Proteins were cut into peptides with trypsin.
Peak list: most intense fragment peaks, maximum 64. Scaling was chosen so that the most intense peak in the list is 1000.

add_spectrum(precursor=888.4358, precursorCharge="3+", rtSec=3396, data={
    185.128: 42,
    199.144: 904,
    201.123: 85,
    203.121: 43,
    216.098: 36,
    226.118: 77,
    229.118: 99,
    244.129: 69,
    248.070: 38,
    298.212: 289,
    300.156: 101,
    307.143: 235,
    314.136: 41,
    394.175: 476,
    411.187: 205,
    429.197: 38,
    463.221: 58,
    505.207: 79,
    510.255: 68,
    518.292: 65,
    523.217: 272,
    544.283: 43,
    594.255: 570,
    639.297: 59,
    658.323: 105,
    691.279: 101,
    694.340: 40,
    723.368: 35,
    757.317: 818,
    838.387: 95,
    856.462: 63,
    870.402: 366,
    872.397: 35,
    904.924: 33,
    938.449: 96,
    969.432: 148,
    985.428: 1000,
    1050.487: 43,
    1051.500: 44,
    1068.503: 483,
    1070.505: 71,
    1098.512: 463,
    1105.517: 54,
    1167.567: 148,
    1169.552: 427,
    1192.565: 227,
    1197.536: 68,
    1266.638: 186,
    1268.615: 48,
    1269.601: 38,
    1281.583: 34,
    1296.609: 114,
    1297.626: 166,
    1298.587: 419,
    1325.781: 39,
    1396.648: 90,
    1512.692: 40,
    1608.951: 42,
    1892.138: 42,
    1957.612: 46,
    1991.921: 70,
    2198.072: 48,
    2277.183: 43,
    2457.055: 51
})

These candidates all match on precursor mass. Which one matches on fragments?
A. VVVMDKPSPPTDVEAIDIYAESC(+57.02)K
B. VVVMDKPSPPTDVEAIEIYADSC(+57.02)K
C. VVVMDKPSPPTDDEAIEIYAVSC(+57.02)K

Option: A; peptide: VVVMDKPSPPTDVEAIDIYAESC(+57.02)K. Per candidate, the matched b and y ions number 17 for A, 13 for B and 9 for C.

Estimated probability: 0.99
Fragment assignments:
mz,ion
185.128,AI internal
199.144,b2
201.123,VE-CO internal
229.118,VE internal
244.129,DK internal
248.070,SC(+57.02) internal
298.212,b3
300.156,VEA internal
307.143,y2
314.136,PTD internal
394.175,y3
411.187,PPTD internal
429.197,EAID internal
463.221,DIYA internal
505.207,y4-H2O
510.255,PPTDV internal
523.217,y4
544.283,b5
594.255,y5
639.297,PPTDVE internal
757.317,y6
856.462,b8
870.402,y7
985.428,y8
1051.500,y19-H2O 2+
1098.512,y9
1169.552,y10
1266.638,b12
1298.587,y11
1512.692,y13
1991.921,y18